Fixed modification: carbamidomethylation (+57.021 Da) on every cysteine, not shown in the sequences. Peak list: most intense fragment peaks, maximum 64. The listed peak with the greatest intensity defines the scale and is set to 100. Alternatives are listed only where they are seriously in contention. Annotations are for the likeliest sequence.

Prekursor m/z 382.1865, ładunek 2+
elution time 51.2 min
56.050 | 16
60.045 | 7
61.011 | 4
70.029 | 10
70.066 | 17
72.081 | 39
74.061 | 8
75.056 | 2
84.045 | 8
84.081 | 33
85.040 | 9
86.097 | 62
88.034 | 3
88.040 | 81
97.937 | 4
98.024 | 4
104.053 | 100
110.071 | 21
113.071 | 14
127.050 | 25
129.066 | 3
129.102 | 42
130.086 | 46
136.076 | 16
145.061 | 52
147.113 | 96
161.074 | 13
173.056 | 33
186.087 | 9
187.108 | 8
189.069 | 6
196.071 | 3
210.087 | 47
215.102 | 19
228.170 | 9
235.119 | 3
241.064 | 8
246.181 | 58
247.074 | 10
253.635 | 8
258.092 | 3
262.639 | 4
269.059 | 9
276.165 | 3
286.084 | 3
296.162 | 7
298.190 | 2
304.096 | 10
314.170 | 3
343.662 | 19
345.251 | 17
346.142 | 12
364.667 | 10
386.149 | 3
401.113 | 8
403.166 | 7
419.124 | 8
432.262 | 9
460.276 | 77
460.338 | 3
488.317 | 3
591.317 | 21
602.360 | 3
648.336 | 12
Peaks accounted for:
147.113  y1+
246.181  y2+
345.251  y3+
460.276  y4+
591.317  y5+
296.162  y5++
648.336  y6+
173.056  b2+
304.096  b3+
419.124  b4+
129.102  y1-H2O+
130.086  y1-NH3+
228.170  y2-H2O+
286.084  b3-H2O+
401.113  b4-H2O+
88.040  a1+
145.061  a2+
161.074  int GM-CO
187.108  int DV-CO
189.069  int GM
215.102  int DV
247.074  int MD
314.170  int DVV
346.142  int MDV
403.166  int GMDV
72.081  V immonium
84.081  K-NH3 immonium
104.053  M immonium
Peptide call: DGMDVVK (very high)
Mods: none | Elemental formula: C31H54N8O12S | Intensity explained: 69% | Bond coverage: 6 of 6 | Source protein: Peptidyl-prolyl cis-trans isomerase (NEMVEDRAFT_v1g237586, A7SXN2) | Species: Nematostella vectensis | Precursor neutral mass: 762.358 Da | Residues whose order the peaks leave open: none

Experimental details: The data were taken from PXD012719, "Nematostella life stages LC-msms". Organism(s): Nematostella vectensis. Protease: trypsin. Measured on Q Exactive (HCD).